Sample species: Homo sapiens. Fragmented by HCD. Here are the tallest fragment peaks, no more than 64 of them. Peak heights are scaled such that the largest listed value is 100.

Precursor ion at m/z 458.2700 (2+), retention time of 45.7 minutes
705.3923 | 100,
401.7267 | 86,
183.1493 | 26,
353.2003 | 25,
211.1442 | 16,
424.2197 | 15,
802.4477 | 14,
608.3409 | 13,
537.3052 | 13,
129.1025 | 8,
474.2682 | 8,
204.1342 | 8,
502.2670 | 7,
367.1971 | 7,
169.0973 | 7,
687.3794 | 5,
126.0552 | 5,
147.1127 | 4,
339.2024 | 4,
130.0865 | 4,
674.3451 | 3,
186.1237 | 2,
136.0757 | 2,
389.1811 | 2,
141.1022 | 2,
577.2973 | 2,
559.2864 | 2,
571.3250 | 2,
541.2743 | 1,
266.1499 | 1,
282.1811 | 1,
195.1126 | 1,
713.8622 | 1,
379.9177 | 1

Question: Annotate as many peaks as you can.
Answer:
* 129.1025 = y1-H2O
* 130.0865 = y1-NH3
* 136.0757 = imm Y
* 141.1022 = internal-PA-CO
* 147.1127 = y1
* 169.0973 = internal-PA
* 183.1493 = a2
* 186.1237 = y2-H2O
* 195.1126 = internal-PP
* 204.1342 = y2
* 211.1442 = b2
* 266.1499 = internal-PPA
* 282.1811 = internal-PAL
* 339.2024 = internal-PALG
* 353.2003 = y7++
* 367.1971 = y3
* 401.7267 = y8++
* 424.2197 = y4
* 502.2670 = internal-PALGY
* 537.3052 = y5
* 559.2864 = internal-PALGYG
* 608.3409 = y6
* 705.3923 = y7
* 802.4477 = y8

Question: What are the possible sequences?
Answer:
#1 IPPALGYGK	confident